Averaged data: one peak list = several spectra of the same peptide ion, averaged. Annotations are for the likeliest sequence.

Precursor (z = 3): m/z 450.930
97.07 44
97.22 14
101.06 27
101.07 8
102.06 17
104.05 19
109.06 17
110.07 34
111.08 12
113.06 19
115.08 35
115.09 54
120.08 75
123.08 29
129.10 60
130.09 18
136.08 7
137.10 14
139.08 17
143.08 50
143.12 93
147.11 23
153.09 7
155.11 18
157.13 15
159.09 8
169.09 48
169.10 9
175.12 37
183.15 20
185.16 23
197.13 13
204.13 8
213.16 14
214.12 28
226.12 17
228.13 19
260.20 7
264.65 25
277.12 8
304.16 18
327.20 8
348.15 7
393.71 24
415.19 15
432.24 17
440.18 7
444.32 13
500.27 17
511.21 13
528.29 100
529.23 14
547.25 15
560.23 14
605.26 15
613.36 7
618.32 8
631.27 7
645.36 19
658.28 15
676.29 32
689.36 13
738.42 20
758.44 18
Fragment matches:
m/z 528.29: y4
m/z 175.12: y1
m/z 264.65: y4^2+
m/z 738.42: y6
m/z 500.27: b5
m/z 101.07: imm Q
m/z 613.36: b6
Rank 1: TDVLALPLPQQR
Posterior probability: 90%
Modifications: none
Bond coverage: 4 of 11
Protein: UDP-N-acetylglucosamine--N-acetylmuramyl-(pentapeptide) pyrophosphoryl-undecaprenol N-acetylglucosamine transferase (murG, P17443)
Position in protein: 164-175
Protein's organism: Escherichia coli
Order not shown by the fragments: T1-A5, P7-L8, P9-Q11

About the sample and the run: The sample analysed here came from Escherichia coli. Dissociation method: HCD.